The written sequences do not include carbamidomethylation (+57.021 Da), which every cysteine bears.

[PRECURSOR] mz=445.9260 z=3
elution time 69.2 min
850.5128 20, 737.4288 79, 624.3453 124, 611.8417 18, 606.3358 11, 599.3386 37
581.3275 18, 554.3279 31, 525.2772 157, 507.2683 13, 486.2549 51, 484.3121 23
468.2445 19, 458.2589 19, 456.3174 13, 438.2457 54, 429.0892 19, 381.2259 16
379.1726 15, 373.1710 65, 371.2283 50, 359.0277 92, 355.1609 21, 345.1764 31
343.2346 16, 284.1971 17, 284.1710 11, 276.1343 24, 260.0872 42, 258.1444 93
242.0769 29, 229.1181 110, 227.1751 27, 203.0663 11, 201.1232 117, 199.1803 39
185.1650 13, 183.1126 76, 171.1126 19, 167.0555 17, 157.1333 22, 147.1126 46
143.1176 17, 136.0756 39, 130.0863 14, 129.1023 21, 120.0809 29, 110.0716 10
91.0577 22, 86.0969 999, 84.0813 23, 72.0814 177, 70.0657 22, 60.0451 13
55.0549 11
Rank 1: LDSGLLLVSGPHK, probability 99%
Theoretical neutral mass: 1334.7558 Da
Precursor error: +0.3 ppm
Matched intensity: 87%
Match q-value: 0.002
Peptide ends: one end was not made by the enzyme
Order not fixed by the main ion series: S3-G4
Marked peaks:
* 147.1126 = y1+
* 284.1710 = y2+
* 381.2259 = y3+
* 438.2457 = y4+
* 525.2772 = y5+
* 624.3453 = y6+
* 737.4288 = y7+
* 850.5128 = y8+
* 554.3279 = y11++
* 611.8417 = y12++
* 229.1181 = b2+
* 373.1710 = b4+
* 486.2549 = b5+
* 599.3386 = b6+
* 129.1023 = y1-H2O+
* 130.0863 = y1-NH3+
* 507.2683 = y5-H2O+
* 606.3358 = y6-H2O+
* 355.1609 = b4-H2O+
* 468.2445 = b5-H2O+
* 581.3275 = b6-H2O+
* 201.1232 = a2+
* 345.1764 = a4+
* 458.2589 = a5+
* 143.1176 = int GL-CO
* 171.1126 = int GL
* 199.1803 = int LL-CO
* 203.0663 = int DS
* 227.1751 = int LL
* 242.0769 = int DSG-H2O
* 258.1444 = int SGL
* 260.0872 = int DSG
* 284.1971 = int GLL
* 371.2283 = int SGLL
* 379.1726 = int SGPH
* 60.0451 = imm. S
* 70.0657 = imm. P
* 72.0814 = imm. V
* 84.0813 = imm. K-NH3
* 86.0969 = imm. L/I
* 110.0716 = imm. H

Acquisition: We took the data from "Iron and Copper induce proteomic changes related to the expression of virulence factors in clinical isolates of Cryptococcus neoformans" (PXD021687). The origin of the sample is Cryptococcus neoformans VNI. Recorded for this sample: strain: clinical isolate 2807 (VNI); material: cytoplasmic protein extract of yeast cells; medium: minimal medium. The sample was digested using trypsin. Data acquired on Q Exactive HF.